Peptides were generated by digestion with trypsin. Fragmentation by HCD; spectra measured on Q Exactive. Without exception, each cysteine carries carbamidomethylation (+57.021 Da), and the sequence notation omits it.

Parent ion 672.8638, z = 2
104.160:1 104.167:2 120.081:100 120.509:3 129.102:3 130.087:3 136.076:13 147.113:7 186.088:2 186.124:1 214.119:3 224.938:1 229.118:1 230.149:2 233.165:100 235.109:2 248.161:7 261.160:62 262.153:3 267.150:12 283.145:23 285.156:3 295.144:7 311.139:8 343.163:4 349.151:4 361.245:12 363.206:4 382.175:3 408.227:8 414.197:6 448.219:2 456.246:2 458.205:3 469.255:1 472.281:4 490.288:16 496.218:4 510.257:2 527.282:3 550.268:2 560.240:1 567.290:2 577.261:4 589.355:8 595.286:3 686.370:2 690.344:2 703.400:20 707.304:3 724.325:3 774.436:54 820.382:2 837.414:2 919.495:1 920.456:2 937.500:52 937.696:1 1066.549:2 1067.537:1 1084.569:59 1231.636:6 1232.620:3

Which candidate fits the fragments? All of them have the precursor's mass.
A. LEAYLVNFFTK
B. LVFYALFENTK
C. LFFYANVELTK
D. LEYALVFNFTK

C, that is, LFFYANVELTK. b and y ions with a match: 3 for A, 3 for B, 13 for C and 3 for D.

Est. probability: 99%
Assigned peaks:
m/z 120.081: immonium F
m/z 129.102: y1-H2O+
m/z 130.087: y1-NH3+
m/z 136.076: immonium Y
m/z 147.113: y1+
m/z 186.088: AN internal
m/z 186.124: NV-CO internal
m/z 214.119: NV internal
m/z 229.118: VE internal
m/z 230.149: y2-H2O+
m/z 233.165: a2+
m/z 235.109: YA internal
m/z 248.161: y2+
m/z 261.160: b2+
m/z 267.150: FF-CO internal
m/z 283.145: FY-CO internal
m/z 285.156: ANV internal
m/z 295.144: FF internal
m/z 311.139: FY internal
m/z 343.163: NVE internal
m/z 349.151: YAN internal
m/z 361.245: y3+
m/z 382.175: FYA internal
m/z 408.227: b3+
m/z 414.197: ANVE internal
m/z 448.219: YANV internal
m/z 456.246: NVEL internal
m/z 458.205: FFY internal
m/z 469.255: y8++
m/z 472.281: y4-H2O+
m/z 490.288: y4+
m/z 496.218: FYAN internal
m/z 589.355: y5+
m/z 686.370: y6-NH3+
m/z 703.400: y6+
m/z 774.436: y7+
m/z 919.495: y8-H2O+
m/z 937.500: y8+
m/z 1066.549: y9-H2O+
m/z 1067.537: y9-NH3+
m/z 1084.569: y9+
m/z 1231.636: y10+